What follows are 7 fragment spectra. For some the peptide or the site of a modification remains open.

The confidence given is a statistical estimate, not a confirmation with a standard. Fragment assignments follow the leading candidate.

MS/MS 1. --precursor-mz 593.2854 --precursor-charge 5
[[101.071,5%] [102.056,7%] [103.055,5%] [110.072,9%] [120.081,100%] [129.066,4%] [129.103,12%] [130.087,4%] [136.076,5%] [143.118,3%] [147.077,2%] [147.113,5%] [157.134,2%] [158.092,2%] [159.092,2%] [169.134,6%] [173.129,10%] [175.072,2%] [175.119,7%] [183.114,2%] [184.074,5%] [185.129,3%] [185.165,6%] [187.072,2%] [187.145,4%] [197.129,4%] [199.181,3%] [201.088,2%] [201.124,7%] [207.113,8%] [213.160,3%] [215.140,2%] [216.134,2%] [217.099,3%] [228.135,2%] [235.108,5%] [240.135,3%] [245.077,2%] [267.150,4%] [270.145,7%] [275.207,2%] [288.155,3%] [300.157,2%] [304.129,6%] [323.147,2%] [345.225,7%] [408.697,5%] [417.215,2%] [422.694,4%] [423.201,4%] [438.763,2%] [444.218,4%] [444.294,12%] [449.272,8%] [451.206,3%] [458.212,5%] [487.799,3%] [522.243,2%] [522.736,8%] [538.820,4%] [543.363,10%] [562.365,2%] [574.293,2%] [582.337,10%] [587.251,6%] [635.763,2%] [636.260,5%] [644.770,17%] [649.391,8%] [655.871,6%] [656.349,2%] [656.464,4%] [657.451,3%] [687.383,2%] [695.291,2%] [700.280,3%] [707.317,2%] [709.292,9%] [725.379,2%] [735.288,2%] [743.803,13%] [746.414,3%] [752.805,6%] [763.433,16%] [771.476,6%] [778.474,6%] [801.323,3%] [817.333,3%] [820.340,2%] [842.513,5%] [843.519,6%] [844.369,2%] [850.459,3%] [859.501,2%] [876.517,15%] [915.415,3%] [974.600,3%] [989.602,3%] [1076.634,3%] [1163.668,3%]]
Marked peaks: y1 +K (147.113), y2 +K (275.207), y4 +SS (449.272), y6 +SL (649.391), y7 +N (763.433), y8 +L (876.517), y8²⁺ (438.763), y9 +I (989.602), y10 +S (1076.634), y10²⁺ (538.820), y11 +S (1163.668), y11²⁺ (582.337), y12²⁺ +F (655.871), b2 +GA (129.066), b5 +ANH (451.206), b6 +A (522.243), b8 +AN (707.317), b9²⁺ +H (422.694), b10 +A (915.415), b10²⁺ (458.212), b11²⁺ +E (522.736), b12²⁺ +E (587.251), b13²⁺ +D (644.770), b14²⁺ +E (709.292), b15²⁺ +S (752.805), y1-H2O (129.103), y1-NH3 (130.087), y4-H2O²⁺ (216.134), y7-NH3 (746.414), b5-H2O²⁺ (217.099), b13-H2O²⁺ (635.763), b13-NH3²⁺ (636.260), b14-H2O²⁺ (700.280), b15-H2O²⁺ (743.803), b16-H2O²⁺ (817.333), a2 (101.071), SS-CO internal (147.077), SI-CO internal (173.129), SS internal (175.072), SI-H2O internal (183.114), AE internal (201.088), SI internal (201.124), SF-CO internal (207.113), LN internal (228.135), SF internal (235.108), ED internal (245.077), SSI-H2O internal (270.145), SSI internal (288.155), ANH internal (323.147), E immonium (102.056), H immonium (110.072), F immonium (120.081)
Peptide: GAANHAANHAEEDESFFSSILNSLSSKK via the M+1 peak 99%
Matched intensity: 67%
Backbone bonds with an ion: 21 of 27
Observed mass: 2961.391 Da (M+1 peak)

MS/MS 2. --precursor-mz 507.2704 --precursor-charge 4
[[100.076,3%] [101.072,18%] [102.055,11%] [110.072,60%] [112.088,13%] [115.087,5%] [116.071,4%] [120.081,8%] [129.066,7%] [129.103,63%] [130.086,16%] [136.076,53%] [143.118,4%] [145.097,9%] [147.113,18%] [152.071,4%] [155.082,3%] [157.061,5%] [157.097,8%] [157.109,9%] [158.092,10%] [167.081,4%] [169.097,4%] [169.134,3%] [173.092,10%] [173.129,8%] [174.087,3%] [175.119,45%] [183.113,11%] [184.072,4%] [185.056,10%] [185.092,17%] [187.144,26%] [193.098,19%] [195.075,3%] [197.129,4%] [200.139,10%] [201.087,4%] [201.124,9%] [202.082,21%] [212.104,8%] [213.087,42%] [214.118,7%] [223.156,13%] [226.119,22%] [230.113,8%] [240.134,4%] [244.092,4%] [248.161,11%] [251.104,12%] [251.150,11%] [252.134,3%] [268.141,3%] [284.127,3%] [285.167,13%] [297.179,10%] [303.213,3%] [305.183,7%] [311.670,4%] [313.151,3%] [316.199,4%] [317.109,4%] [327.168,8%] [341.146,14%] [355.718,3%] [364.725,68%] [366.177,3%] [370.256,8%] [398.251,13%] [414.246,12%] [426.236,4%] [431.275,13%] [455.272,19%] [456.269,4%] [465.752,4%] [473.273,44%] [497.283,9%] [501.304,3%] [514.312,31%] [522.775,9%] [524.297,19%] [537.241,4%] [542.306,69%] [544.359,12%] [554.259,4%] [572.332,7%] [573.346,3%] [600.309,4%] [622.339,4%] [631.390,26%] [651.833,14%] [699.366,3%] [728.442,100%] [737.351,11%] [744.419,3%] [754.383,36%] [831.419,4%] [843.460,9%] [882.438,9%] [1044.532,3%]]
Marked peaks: y1 +R (175.119), y2 +K (303.213), y3 +Q (431.275), y4 +L (544.359), y5 +S (631.390), y5²⁺ (316.199), y6 +P (728.442), y6²⁺ (364.725), y7 +D (843.460), y8²⁺ +S (465.752), y9 +N (1044.532), y9²⁺ (522.775), b2 +RQ (285.167), b3 +L (398.251), b4 +G (455.272), b5 +S (542.306), b7 +PD (754.383), b8 +Q (882.438), y1-H2O (157.109), y1-NH3 (158.092), y3-NH3 (414.246), y6-H2O²⁺ (355.718), b2-NH3 (268.141), b5-H2O (524.297), b6-NH3 (622.339), b6-NH3²⁺ (311.670), b7-NH3 (737.351), a3 (370.256), a5 (514.312), NSD internal (317.109), PDQ internal (341.146), PSLQ internal (426.236), PDQVN internal (554.259), Q immonium (101.072), R-NH3 immonium (112.088)
Peptide: RQLGSPDQVNSDPSLQKR via the M+1 peak 99%
Matched intensity: 46%
Backbone bonds with an ion: 15 of 17
Observed mass: 2025.052 Da (M+1 peak)

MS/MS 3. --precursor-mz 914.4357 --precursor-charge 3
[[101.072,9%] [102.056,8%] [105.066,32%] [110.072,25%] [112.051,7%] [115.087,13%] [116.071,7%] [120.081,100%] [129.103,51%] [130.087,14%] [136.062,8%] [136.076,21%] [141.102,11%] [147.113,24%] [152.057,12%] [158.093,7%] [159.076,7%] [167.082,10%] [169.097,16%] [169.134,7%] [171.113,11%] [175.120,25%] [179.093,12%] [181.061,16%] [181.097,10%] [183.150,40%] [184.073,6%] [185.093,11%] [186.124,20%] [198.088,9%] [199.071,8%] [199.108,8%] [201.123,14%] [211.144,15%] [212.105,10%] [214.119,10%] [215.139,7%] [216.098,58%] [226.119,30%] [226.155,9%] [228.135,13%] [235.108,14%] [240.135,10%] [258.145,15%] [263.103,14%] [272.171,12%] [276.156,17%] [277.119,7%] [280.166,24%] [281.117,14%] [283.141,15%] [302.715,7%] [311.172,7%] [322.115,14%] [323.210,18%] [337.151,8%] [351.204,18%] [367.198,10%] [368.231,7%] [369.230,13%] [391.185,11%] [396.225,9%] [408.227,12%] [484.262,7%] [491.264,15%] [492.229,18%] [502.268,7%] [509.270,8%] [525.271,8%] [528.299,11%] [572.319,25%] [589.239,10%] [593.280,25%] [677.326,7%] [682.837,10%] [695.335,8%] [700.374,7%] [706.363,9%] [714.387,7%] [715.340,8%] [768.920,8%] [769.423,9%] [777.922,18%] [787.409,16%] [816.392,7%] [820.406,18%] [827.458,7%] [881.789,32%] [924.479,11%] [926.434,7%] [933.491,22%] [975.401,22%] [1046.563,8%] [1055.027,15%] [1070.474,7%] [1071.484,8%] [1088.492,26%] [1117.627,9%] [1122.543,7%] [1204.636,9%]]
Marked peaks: y1 +K (147.113), y2 +E (276.156), y3 +D (391.185), y4 +T (492.229), y5 +T (593.280), y6 +I (706.363), y7 +N (820.406), y8 +L (933.491), y9 +I (1046.563), y11 +GT (1204.636), b2 +TG (159.076), b5 +NTK (502.268), b9 (975.401), b10 +I (1088.492), y1-H2O (129.103), y1-NH3 (130.087), y2-H2O (258.145), y15-H3PO4²⁺ (777.922), b10-H2O (1070.474), E immonium (102.056), b10-H2O iso1 (1071.484)
Peptide: TGNTKNDEDIPIS(+79.97)AGTILNITTDEK via the M+1 peak 90% or TGNTKNDEDIPISAGT(+79.97)ILNITTDEK via the M+1 peak 5%
Matched intensity: 24%
Backbone bonds with an ion: 14 of 24
Observed mass: 2740.285 Da (M+1 peak)

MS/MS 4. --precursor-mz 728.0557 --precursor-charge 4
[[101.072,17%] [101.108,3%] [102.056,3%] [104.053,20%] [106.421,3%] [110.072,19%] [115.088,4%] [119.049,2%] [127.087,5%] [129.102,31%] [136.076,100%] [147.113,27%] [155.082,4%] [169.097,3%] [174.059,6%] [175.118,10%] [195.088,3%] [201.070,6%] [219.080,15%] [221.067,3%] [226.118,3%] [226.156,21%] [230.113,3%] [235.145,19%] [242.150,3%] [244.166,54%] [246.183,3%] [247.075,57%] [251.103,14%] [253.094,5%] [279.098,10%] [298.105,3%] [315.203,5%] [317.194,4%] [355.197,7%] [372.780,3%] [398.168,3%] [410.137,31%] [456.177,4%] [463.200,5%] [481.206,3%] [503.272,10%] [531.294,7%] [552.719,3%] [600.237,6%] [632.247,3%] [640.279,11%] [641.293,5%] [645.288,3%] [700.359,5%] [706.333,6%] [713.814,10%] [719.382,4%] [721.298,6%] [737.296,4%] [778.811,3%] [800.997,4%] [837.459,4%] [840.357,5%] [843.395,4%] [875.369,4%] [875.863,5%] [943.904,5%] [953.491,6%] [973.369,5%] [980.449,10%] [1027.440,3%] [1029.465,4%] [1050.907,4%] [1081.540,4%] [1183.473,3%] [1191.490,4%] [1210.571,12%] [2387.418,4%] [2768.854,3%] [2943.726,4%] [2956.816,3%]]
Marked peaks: y1 +K (147.113), y2 +P (244.166), y6 (706.333), y7 +H (843.395), y8 +H (980.449), y11²⁺ +GHD (645.288), y12²⁺ +H (713.814), y15²⁺ +AHD (875.369), y16²⁺ +H (943.904), b2 +MD (247.075), b3 +Y (410.137), y1-H2O (129.102), y2-H2O (226.156), y3-H2O (355.197), y21-NH3²⁺ (1191.490), a2 (219.080), GP-CO internal (127.087), GP internal (155.082), HG internal (195.088), PQ internal (226.118), DY-CO internal (251.103), DH internal (253.094), DY internal (279.098), GPQD internal (398.168), Q immonium (101.072), K immonium (101.108), E immonium (102.056), M immonium (104.053), H immonium (110.072), Y immonium (136.076), y15²⁺ iso1 (875.863)
Peptide: MDYVGPQDDHAHDHGHDHHGFEEPK via the M+2 peak 90%
Matched intensity: 69%
Backbone bonds with an ion: 11 of 24
Observed mass: 2908.194 Da (M+2 peak)

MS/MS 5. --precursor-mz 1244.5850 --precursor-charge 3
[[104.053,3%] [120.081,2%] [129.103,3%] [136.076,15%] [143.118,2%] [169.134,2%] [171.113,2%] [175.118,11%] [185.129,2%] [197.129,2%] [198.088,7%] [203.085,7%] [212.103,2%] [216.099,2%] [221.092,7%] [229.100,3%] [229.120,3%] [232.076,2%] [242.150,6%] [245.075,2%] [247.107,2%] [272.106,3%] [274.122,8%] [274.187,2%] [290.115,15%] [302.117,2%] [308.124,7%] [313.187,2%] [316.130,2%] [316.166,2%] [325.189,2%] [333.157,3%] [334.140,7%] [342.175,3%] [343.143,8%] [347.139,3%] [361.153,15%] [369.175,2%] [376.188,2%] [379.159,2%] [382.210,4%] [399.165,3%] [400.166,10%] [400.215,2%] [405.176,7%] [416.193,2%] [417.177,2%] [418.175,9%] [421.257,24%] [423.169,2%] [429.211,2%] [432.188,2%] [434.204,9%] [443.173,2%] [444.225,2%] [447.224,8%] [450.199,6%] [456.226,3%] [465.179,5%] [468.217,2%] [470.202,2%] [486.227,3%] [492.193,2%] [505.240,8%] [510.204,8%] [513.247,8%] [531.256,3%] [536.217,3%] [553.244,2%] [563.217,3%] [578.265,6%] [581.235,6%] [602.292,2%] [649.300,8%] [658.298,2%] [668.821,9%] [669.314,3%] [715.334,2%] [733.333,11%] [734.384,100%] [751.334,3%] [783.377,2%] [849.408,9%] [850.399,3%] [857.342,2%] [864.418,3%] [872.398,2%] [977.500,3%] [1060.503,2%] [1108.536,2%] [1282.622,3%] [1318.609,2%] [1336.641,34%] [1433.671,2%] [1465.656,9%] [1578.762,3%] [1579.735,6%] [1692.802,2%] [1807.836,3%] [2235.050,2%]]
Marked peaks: y1 +R (175.118), y2 +V (274.187), y3 +F (421.257), y6 +PTD (734.384), y7 +D (849.408), y8 +K (977.500), y9 +M (1108.536), y11 +PM (1336.641), y11²⁺ (668.821), y12 +E (1465.656), y12²⁺ (733.333), y13 +L (1578.762), y18²⁺ (1060.503), y19 +D (2235.050), b2 +YG (221.092), b3 +S (308.124), b4 +A (379.159), b5 +M (510.204), b6 +A (581.235), b8 +LG (751.334), b9 +I (864.418), y7-H2O²⁺ (416.193), y11-H2O (1318.609), b2-H2O (203.085), b3-H2O (290.115), b4-H2O (361.153), b5-H2O (492.193), b6-H2O (563.217), a6 (553.244), LG-CO internal (143.118), LG internal (171.113), AL internal (185.129), GSA-H2O internal (198.088), GSA internal (216.099), PM internal (229.100), AC(+57.02) internal (232.076), ALG internal (242.150), DE internal (245.075), AMA internal (274.122), MAL internal (316.166), GSAM internal (347.139), M immonium (104.053), F immonium (120.081), Y immonium (136.076)
Peptide: YGSAMALGIAC(+57.02)AGTGLDEAIDLLEPMMKDPTDFVR via the M+3 peak 99%
Matched intensity: 64%
Backbone bonds with an ion: 19 of 34
Observed mass: 3730.733 Da (M+3 peak)

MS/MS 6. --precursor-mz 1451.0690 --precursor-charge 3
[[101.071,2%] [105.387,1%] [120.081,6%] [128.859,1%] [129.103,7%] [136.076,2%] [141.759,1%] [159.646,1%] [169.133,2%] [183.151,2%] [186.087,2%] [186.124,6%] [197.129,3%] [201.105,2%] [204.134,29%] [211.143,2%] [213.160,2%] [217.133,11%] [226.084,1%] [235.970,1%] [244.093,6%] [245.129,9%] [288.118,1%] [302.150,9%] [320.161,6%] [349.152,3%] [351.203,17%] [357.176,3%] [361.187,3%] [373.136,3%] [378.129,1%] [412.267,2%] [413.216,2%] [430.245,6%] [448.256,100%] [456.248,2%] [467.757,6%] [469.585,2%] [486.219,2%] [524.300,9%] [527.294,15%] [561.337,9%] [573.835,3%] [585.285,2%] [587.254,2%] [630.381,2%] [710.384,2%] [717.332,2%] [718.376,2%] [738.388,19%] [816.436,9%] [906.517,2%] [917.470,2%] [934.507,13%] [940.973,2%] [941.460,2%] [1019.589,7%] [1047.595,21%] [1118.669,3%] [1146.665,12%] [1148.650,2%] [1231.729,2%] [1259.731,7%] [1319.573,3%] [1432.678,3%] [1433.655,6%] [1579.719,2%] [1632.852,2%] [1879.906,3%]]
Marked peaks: y2 +GK (204.134), y3 +F (351.203), y4 +P (448.256), y5 +I (561.337), y13²⁺ (718.376), y17 (1879.906), b4 (412.267), b5 +D (527.294), b7 +PN (738.388), b9 +PV (934.507), b9²⁺ (467.757), b10 +I (1047.595), b10²⁺ (524.300), b11 +V (1146.665), b11²⁺ (573.835), b12 +L (1259.731), b12²⁺ (630.381), b15²⁺ +ENE (816.436), y1-H2O (129.103), y2-H2O (186.124), y4-H2O (430.245), b7-NH3²⁺ (361.187), b9-NH3 (917.470), a9 (906.517), a11 (1118.669), PV-CO internal (169.133), IP-CO internal (183.151), GQ internal (186.087), PV internal (197.129), IP internal (211.143), VI internal (213.160), EN-H2O internal (226.084), EN internal (244.093), LM internal (245.129), SEA internal (288.118), PFG internal (302.150), YGQ internal (349.152), LEN internal (357.176), ENE internal (373.136), DDF internal (378.129), VLEN internal (456.248), LENE internal (486.219), Q immonium (101.071), F immonium (120.081), Y immonium (136.076)
Peptide: AAIRDPNPVIVLENELMYGQVFPMSEAAQKDDFVIPFGK via the M+2 peak 50% or AAIRDPNPVIVLEN(+0.98)ELMYGQVFPMSEAAQKDDFVIPFGK via the M+1 peak 30% or AAIRDPNPVIVLENELMYGQ(+0.98)VFPMSEAAQKDDFVIPFGK via the M+1 peak 5%
Observed mass: 4350.185 Da (M+2 peak)

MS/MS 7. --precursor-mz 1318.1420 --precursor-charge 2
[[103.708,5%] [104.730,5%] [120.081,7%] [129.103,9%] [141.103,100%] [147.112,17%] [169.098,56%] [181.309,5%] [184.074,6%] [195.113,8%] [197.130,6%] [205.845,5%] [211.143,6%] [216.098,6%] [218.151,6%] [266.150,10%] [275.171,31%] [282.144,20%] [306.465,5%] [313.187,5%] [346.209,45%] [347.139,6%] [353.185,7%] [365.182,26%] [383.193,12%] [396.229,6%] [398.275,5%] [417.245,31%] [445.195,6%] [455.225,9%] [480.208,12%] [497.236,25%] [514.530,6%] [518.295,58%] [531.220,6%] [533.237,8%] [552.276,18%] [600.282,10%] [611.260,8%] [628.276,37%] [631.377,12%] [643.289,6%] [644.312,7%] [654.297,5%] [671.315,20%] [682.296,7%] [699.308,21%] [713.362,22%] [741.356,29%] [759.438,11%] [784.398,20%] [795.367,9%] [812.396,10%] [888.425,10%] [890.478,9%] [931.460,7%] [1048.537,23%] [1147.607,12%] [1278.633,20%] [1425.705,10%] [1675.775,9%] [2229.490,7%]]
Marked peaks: y1 +K (147.112), y2 +A (218.151), y3 +G (275.171), y4 +A (346.209), y5 +A (417.245), y6 +T (518.295), y7 +I (631.377), y9 +GA (759.438), y10 +M (890.478), y12 +GT (1048.537), y13 +V (1147.607), y14 +M (1278.633), y15 +F (1425.705), y15²⁺ (713.362), b2 +AP (169.098), b3 +P (266.150), b4 +S (353.185), b7 +TNM (699.308), b8 +L (812.396), y1-H2O (129.103), b7-NH3 (682.296), b8-NH3 (795.367), a2 (141.103), a7 (671.315), a8 (784.398), PP internal (195.113), TN internal (216.098), PPS internal (282.144), TNM internal (347.139), PPST internal (383.193), PPSTN internal (497.236), PSTNM internal (531.220), PPSTNM internal (628.276), F immonium (120.081)
Peptide: APPSTNMLFSYFMVGTMGAITAAGAK via the M+1 peak 99%
Matched intensity: 74%
Backbone bonds with an ion: 18 of 25
Observed mass: 2634.269 Da (M+1 peak)

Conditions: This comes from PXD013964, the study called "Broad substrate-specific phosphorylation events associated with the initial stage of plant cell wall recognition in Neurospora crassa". The origin of the sample is Neurospora crassa. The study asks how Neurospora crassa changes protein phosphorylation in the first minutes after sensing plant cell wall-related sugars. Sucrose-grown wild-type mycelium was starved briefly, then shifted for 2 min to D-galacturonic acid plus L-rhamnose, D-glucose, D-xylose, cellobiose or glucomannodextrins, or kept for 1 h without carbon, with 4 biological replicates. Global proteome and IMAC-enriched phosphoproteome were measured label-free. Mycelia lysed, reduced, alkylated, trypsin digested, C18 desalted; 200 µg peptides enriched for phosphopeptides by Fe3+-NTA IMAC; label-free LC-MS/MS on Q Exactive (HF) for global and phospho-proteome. Digest: trypsin.